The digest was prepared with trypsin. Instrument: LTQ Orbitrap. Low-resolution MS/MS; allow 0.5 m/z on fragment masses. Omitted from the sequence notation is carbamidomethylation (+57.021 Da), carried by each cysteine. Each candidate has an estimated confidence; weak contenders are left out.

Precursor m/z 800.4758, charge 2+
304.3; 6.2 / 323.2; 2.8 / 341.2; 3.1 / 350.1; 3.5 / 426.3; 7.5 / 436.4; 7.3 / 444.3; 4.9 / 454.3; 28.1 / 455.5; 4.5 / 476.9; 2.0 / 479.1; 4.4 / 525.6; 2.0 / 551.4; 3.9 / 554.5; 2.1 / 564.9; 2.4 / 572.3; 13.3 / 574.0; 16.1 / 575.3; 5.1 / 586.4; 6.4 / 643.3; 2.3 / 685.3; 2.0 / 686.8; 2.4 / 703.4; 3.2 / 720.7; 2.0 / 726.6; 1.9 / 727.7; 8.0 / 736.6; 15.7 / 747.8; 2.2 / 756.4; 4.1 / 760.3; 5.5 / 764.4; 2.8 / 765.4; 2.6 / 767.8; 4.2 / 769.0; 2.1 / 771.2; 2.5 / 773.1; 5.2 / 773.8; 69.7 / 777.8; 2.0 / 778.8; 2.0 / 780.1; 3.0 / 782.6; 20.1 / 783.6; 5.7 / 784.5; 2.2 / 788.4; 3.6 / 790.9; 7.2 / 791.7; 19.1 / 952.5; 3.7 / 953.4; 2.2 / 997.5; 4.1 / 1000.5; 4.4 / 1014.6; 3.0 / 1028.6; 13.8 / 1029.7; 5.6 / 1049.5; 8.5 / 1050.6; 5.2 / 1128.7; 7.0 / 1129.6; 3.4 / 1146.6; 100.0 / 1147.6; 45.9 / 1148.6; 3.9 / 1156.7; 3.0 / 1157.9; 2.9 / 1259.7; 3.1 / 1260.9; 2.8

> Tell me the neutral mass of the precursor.
The expression (m/z − 1.00728) × 2 evaluates to 1598.937 Da.

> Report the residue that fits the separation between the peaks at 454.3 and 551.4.
The gap is 97.1, which matches proline (P), residue mass 97.1.

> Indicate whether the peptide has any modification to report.
None to report.

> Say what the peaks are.
y_4: 444.3
y_5: 572.3
y_9: 952.5
y_10: 1049.5
y_11: 1146.6
y_11++: 574.0
y_12: 1259.7
y_13++: 686.8
y_14++: 736.6
b_3: 341.2
b_4: 454.3
b_5: 551.4
b_10: 1028.6
b_11: 1156.7
b_3-H2O: 323.2
b_4-H2O: 436.4
a_4: 426.3
precursor-H2O++: 791.7
b_4 iso1: 455.5
y_9 iso1: 953.4
b_10 iso1: 1029.7
y_10 iso1: 1050.6
y_11 iso1: 1147.6
y_12 iso1: 1260.9

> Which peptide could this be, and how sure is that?
#1 KVLLPPPPADKPAEK 0.99

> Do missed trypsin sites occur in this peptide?
Missed sites: 1, after K1.

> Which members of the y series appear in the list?
y4, y5, y9, y10, y11, y12, y13 and y14.